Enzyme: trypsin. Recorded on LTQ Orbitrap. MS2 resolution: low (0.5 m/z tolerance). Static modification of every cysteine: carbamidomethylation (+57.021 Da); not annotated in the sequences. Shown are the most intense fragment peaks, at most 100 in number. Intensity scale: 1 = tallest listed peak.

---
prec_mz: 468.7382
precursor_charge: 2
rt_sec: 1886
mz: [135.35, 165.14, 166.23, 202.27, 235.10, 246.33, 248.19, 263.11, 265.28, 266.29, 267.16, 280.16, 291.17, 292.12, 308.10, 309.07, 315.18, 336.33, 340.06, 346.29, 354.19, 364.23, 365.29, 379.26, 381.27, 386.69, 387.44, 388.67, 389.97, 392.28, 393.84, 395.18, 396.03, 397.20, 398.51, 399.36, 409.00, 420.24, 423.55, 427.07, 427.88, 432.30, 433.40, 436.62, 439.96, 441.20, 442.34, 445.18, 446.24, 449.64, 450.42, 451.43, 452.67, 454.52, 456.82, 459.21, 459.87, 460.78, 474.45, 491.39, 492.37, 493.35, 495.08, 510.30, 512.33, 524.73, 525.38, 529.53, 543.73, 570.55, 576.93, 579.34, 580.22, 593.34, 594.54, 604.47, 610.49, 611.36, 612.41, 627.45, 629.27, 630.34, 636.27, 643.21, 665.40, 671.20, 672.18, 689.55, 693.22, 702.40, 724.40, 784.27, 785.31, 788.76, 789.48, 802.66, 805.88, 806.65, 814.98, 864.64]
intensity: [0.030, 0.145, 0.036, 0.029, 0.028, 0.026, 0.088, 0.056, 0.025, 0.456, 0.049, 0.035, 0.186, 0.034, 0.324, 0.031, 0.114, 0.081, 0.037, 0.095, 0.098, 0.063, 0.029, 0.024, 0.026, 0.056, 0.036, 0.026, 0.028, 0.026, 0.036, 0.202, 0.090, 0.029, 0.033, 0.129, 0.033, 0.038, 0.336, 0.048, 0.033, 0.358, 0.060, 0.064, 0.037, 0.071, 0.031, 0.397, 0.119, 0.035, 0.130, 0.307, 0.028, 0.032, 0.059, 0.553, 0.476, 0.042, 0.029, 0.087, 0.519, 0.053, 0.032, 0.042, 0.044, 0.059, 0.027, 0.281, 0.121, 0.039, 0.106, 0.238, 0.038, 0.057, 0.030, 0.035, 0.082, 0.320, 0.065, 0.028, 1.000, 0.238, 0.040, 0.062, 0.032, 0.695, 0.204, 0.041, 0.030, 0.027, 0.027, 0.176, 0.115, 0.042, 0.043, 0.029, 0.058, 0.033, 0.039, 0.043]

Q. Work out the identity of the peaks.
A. 266.29 -> y2 +LK[Label:13C(6)], 395.18 -> y3 +E, 492.37 -> y4 +P, 629.27 -> y5 +H, 315.18 -> y5^2+, 308.10 -> b2 +FC, 445.18 -> b3 +H, 671.20 -> b5 +PE, 336.33 -> b5^2+, 784.27 -> b6 +L, 248.19 -> y2-H2O, 427.07 -> b3-H2O, 280.16 -> a2, 459.87 -> p-H2O^2+, 446.24 -> b3 iso1, 493.35 -> y4 iso1, 630.34 -> y5 iso1, 672.18 -> b5 iso1, 785.31 -> b6 iso1

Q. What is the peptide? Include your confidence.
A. FCHPELK[Label:13C(6)] 0.99

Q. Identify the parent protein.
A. Collagen alpha-1(III) chain (Col3a1, P08121), residues 1265 to 1271.

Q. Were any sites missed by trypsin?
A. Zero missed sites.